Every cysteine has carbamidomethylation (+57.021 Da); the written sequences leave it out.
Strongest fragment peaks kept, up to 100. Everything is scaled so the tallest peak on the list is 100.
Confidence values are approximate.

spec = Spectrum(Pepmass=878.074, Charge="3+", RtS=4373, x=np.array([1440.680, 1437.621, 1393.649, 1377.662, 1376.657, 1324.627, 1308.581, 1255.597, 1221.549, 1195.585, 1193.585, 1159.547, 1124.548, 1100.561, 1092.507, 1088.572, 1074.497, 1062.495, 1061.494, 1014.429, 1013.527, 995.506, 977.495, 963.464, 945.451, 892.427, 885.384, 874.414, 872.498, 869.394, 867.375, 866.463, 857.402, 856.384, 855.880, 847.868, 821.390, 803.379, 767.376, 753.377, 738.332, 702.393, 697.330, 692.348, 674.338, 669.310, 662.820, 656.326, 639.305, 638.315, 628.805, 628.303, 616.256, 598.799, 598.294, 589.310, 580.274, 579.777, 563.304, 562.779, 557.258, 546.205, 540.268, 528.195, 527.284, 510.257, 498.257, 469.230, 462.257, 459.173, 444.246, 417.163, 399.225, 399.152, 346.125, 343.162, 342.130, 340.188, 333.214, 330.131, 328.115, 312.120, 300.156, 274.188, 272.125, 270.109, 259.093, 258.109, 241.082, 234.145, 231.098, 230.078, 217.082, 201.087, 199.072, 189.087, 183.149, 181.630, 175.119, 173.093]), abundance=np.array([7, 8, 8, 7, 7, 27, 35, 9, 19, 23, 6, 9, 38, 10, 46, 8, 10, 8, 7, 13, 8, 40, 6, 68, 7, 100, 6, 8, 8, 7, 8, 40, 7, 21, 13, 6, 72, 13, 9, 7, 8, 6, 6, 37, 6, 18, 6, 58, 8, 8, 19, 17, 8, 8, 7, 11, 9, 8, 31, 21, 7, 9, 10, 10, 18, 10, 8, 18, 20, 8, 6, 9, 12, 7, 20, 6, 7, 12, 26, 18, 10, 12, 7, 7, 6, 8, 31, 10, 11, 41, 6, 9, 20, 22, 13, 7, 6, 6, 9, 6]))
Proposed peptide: VGLEQEPIEEAESEEAAEETEVSK
Confidence: 99%
Alternative assignments: none found
PTMs: none
Elemental formula: C109H174N26O49
Calculated mass: 2631.1923 Da
Share of listed intensity explained: 73%
Backbone bonds with an ion: 19 of 23
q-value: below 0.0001
Neutral mass: 2631.200 Da
Order taken from the database: V1-E4, S23-K24
Fragment assignments: y2 at 234.145 | y3 at 333.214 | y4 at 462.257 | y5 at 563.304 | y6 at 692.348 | y7 at 821.390 | y8 at 892.427 | y9 at 963.464 | y10 at 1092.507 | y11 at 1221.549 | y12 at 1308.581 | y13 at 1437.621 | b4 at 399.225 | b5 at 527.284 | b6 at 656.326 | b7 at 753.377 | b8 at 866.463 | b9 at 995.506 | b10 at 1124.548 | b11 at 1195.585 | b12 at 1324.627 | y4-H2O at 444.246 | y6-H2O at 674.338 | y7-H2O at 803.379 | y8-H2O at 874.414 | y9-H2O at 945.451 | y10-H2O at 1074.497 | b5-NH3 at 510.257 | b6-H2O at 638.315 | b6-NH3 at 639.305 | b9-H2O at 977.495 | b13-H2O at 1393.649 | internal EA-CO at 173.093 | internal ES-CO at 189.087 | internal ES-H2O at 199.072 | internal EA at 201.087 | internal ES at 217.082 | internal ET at 231.098 | internal EE-H2O at 241.082 | internal EQ at 258.109 | internal EE at 259.093 | internal EAA at 272.125 | internal GLE at 300.156 | internal EEA-H2O at 312.120 | internal ESE-H2O at 328.115 | internal EEA at 330.131 | internal EPI at 340.188 | internal ESE at 346.125 | internal EAES at 417.163 | internal EEAE at 459.173 | internal EPIE at 469.230 | internal PIEEA at 540.268 | internal PIEEAE at 669.310

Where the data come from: The sample under study is from Cricetulus griseus. The sample: strain: CHO-K1GS (non-antibody producing); material: cell pellet; medium: CD FortiCHO with 4 mM L-glutamine; treatment: cycloheximide before harvest; dose: 100 µg/ml for 5 min; time: 96 h (exponential phase). The enzyme used for digestion was trypsin. These are HCD spectra acquired on Orbitrap Eclipse.